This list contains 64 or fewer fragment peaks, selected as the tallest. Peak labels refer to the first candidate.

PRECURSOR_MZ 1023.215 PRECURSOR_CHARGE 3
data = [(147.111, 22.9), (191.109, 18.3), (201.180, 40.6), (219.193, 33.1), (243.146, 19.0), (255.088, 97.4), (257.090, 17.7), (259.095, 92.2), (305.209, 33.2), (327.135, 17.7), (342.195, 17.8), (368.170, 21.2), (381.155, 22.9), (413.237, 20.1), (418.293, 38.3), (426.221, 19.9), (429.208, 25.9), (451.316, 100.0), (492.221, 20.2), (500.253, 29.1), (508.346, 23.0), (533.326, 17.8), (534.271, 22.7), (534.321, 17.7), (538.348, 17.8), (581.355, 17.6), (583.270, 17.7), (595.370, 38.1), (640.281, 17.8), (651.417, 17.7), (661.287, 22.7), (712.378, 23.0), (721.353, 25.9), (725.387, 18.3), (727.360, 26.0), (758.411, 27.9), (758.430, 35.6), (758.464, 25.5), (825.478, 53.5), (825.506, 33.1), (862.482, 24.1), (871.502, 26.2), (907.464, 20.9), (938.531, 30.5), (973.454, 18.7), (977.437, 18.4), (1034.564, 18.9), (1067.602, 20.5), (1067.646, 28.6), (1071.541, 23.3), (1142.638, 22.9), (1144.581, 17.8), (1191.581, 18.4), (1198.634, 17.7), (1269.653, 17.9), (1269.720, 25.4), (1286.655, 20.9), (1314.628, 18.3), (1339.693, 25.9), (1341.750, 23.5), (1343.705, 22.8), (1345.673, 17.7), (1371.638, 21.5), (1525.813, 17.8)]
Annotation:
* 451.32 = y(1) +K[iTRAQ8plex]
* 508.35 = y(2) +G
* 595.37 = y(3) +S
* 758.43 = y(4) +Y
* 871.50 = y(5) +I
* 1142.64 = y(8) +AEA
* 1343.71 = y(11) +GGS
* 418.29 = b(1) +[iTRAQ8plex]-L
* 581.36 = b(2) +Y
* 825.48 = b(4) +ML
* 1067.60 = b(6) +IE
* 1198.63 = b(7) +M
* 1525.81 = b(11)
* 1269.65 = y(10)-NH3
* 305.21 = intact tag
Ranking:
#1 [iTRAQ8plex]-LYMLIEMAAQGAQGGSAEAIYSGK[iTRAQ8plex] 0.99
Mods: an iTRAQ 8-plex tag on the N-terminus and an iTRAQ 8-plex tag on K24
Formula: C121[13C]14H219N33[15N]2O41S2
Backbone bonds with an ion: 13 of 23
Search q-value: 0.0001
Measured neutral mass: 3066.623 Da

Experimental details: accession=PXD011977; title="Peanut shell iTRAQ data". Sample source (organism): Arachis hypogaea. Conditions of this sample: run type: fraction series; material: shell; extract: high-pH reversed-phase peptide fraction; itraq channels: mixed treatment conditions. Cleaved with trypsin. Measured on TripleTOF 5600.